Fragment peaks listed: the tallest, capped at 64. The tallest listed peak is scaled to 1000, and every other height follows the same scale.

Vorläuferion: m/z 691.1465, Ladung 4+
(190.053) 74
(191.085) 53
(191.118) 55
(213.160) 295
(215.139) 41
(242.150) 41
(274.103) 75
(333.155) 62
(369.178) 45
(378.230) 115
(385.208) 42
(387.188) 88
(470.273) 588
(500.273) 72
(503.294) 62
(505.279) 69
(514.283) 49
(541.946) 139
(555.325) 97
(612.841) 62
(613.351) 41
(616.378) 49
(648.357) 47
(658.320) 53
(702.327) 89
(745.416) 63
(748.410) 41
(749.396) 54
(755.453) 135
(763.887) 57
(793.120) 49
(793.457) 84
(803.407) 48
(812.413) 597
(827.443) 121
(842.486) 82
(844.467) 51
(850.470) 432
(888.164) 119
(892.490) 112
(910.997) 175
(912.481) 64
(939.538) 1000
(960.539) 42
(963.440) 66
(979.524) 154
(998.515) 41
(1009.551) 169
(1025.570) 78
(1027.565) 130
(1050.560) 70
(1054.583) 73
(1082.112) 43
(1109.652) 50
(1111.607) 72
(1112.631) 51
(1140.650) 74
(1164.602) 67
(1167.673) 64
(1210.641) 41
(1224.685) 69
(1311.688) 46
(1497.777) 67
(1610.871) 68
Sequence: VLGDTLLTKPVEISADGLPSPNQLKR - almost certain, 99%
Mods: none
Molecular formula: C122H209N33O39
Monoisotopic mass: 2760.5385 Da
Precursor mass error: +6.6 ppm
Matched intensity: 53%
Bond coverage: 13 of 25
Protein match: 1-phosphatidylinositol 4,5-bisphosphate phosphodiesterase gamma-1 (PLCG1, P19174)
Location: 432-457
Species: Homo sapiens
Observed mass: 2760.557 Da
Interpreted peaks: 213.160 [b2], 215.139 [internal TL], 242.150 [internal QL], 274.103 [internal GDT], 378.230 [y6 2+], 385.208 [b4], 387.188 [internal LGDT], 470.273 [y8 2+], 555.325 [y10 2+], 612.841 [y11 2+], 648.357 [y12 2+], 748.410 [y14 2+], 755.453 [y6], 793.120 [y22 3+], 793.457 [y22 3+ isotope], 842.486 [y7], 850.470 [y24 3+], 888.164 [y25 3+], 910.997 [y17 2+], 939.538 [y8], 960.539 [b19 2+], 1025.570 [y19 2+], 1082.112 [y20 2+], 1109.652 [y10]
Likely also present: SMLRPLELSLPSQTSYSENEILKK [z=4] - 827.443 [b7], 1027.565 [b9], 1140.650 [b10], 1311.688 [y11]

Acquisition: Species sampled: Homo sapiens. Recorded for this sample: material: glioblastoma cell line cells. Dissociation method: HCD.